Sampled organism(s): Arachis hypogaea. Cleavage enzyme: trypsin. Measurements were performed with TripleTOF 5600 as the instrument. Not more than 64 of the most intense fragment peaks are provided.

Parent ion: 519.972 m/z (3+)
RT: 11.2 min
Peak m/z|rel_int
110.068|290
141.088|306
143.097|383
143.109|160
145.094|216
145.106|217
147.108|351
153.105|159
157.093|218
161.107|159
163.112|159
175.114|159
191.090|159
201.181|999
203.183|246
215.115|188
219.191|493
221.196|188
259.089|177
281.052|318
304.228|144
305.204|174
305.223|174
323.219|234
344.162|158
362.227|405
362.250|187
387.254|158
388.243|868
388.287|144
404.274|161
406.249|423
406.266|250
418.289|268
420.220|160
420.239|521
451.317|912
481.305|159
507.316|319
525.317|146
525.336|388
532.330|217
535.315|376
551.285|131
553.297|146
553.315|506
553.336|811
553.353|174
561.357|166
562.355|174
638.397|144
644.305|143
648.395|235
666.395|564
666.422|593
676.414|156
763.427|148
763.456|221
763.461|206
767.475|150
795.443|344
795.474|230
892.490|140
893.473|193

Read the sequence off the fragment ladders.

Precursor m/z 519.972, charge 3+, neutral mass 1556.894 Da.

Take water plus a proton (19.018) as the start and read the y series from the C-terminus:
y1 451.317: +432.299 = K(+304.21)
y? 763.461: +312.144 = residues not identified by this step
y? 892.490: +129.029 = E
Spacing between the final y ion and MH+: 665.41 = residues not identified by this step

The b ions, taken from the N-terminus, build up from a proton (1.007):
b1 406.266: +405.259 = T with the terminal +304.21
b2 553.336: +147.070 = F
b3 666.422: +113.086 = L/I

What the steps support is [iTRAQ8plex]-TFLE<312.144>K[iTRAQ8plex]; they leave the rest open. L = Leu or Ile.

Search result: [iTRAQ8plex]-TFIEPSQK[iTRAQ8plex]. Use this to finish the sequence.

312.144: PSQ, 312.143 by calculation
Calculated mass 1556.902 Da; observed 1556.894 Da.

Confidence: high, 99%
Ions assigned:
* 451.32 = y1
* 763.46 = y4
* 892.49 = y5
* 406.27 = b1
* 553.34 = b2
* 666.42 = b3
* 795.44 = b4
* 562.36 = y2-NH3
* 535.32 = b2-H2O
* 648.40 = b3-H2O
* 525.34 = a2